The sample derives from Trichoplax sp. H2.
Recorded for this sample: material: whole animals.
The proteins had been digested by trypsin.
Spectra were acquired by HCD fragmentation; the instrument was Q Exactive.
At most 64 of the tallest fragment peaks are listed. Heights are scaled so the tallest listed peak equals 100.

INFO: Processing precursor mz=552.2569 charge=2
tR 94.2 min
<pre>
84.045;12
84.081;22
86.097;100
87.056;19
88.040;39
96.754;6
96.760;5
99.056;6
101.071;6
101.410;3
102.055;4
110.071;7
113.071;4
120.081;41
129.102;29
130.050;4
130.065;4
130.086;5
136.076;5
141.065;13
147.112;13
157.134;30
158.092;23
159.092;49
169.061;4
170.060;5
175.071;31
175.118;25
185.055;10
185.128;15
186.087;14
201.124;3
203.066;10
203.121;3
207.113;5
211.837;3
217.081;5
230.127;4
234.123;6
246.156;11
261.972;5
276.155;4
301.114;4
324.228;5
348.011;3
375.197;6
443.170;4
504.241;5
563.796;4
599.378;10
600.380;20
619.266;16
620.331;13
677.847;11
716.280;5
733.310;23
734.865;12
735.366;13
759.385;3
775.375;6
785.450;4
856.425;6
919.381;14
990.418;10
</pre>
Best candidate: IAWNDEEAR - confident
Calculated monoisotopic mass: 1102.5043 Da
Explained intensity: 50%
Neutral mass: 1102.499 Da
Residues whose order the peaks leave open: none
Marked peaks: 86.097 [immonium L/I] | 159.092 [immonium W] | 88.040 [immonium D] | 157.134 [a2] | 175.118 [y1] | 158.092 [y1-NH3] | 733.310 [y6] | 87.056 [immonium N] | 619.266 [y5] | 185.128 [b2] | 919.381 [y7] | 84.045 [immonium E-H2O] | 246.156 [y2] | 990.418 [y8] | 375.197 [y3] | 716.280 [y6-NH3] | 504.241 [y4] | 102.055 [immonium E]